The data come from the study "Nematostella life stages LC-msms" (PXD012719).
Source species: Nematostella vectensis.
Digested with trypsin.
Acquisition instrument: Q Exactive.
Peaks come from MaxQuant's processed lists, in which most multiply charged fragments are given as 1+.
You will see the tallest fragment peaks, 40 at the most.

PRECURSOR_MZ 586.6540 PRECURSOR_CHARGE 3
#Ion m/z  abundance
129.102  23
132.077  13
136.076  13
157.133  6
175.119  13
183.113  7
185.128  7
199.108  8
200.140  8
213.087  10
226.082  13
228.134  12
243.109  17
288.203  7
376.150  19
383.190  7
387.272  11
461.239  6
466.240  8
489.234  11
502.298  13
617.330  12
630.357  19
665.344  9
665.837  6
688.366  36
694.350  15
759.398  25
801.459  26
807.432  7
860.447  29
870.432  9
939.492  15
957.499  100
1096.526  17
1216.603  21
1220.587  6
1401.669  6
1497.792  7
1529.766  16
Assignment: LAKPDYLPTEQDVLR [near certain, 99%]
PTMs: none | Molecular formula: C79H128N20O25 | Calculated mass: 1756.9359 Da | Mass error: +2.4 ppm | Bond coverage: 11 of 14 | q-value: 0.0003 | From protein: Guanine nucleotide-binding protein subunit alpha (NEMVEDRAFT_v1g242737, A7S470) | Organism: Nematostella vectensis | Neutral mass: 1756.940 Da | Order not shown by the fragments: L1-A2, K3-D5
Annotation:
immonium Y	136.076
a(2)	157.133
y(1)	175.119
b(2)	185.128
internal PT	199.108
internal AK	200.140
internal PD	213.087
y(2)	288.203
internal PDY	376.150
y(3)	387.272
internal PDYL	489.234
y(4)	502.298
y(10)^2	617.330
y(5)	630.357
y(11)-H2O^2	665.837
b(6)	688.366
y(6)	759.398
y(7)	860.447
y(8)-H2O	939.492
y(8)	957.499